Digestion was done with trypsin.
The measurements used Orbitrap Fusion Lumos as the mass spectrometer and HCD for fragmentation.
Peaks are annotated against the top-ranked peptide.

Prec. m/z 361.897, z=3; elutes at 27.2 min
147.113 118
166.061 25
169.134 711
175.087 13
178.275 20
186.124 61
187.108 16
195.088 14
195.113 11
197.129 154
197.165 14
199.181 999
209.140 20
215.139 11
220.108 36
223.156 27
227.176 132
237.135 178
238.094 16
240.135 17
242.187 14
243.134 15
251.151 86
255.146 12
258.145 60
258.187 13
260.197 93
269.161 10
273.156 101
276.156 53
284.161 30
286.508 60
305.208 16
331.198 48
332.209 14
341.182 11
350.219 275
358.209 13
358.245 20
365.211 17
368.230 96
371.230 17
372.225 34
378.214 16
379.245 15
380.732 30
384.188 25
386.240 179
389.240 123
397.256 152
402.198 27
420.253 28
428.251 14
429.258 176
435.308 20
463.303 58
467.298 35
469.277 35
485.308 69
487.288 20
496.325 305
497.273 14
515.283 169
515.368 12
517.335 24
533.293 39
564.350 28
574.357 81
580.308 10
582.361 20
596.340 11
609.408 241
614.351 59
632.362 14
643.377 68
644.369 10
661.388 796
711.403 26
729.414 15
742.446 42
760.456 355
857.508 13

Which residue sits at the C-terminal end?
That is lysine (K).

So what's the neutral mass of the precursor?
The calculation (m/z − 1.00728) × 3 returns 1082.669 Da.

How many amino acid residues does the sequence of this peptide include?
A total of 10 residues.

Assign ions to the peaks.
147.113  y1 +K
276.156  y2 +E
389.240  y3 +L
517.335  y4 +K
574.357  y5 +G
661.388  y6 +S
331.198  y6(2+)
760.456  y7 +V
380.732  y7(2+)
857.508  y8 +P
429.258  y8(2+)
286.508  y8(3+)
227.176  b2 +LI
258.145  y2-H2O
371.230  y3-H2O
643.377  y6-H2O
742.446  y7-H2O
420.253  y8-H2O(2+)
199.181  a2
169.134  int(PV-CO)
186.124  int(GK)
187.108  int(VS)
197.129  int(PV)
215.139  int(LE-CO)
242.187  int(KL)
243.134  int(LE)
255.146  int(SGK-H2O)
273.156  int(SGK)
284.161  int(PVS)
341.182  int(PVSG)
372.225  int(VSGK)
386.240  int(SGKL)
428.251  int(GKLE)
469.277  int(PVSGK)
582.361  int(PVSGKL)

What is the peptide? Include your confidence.
LIPVSGKLEK (99%)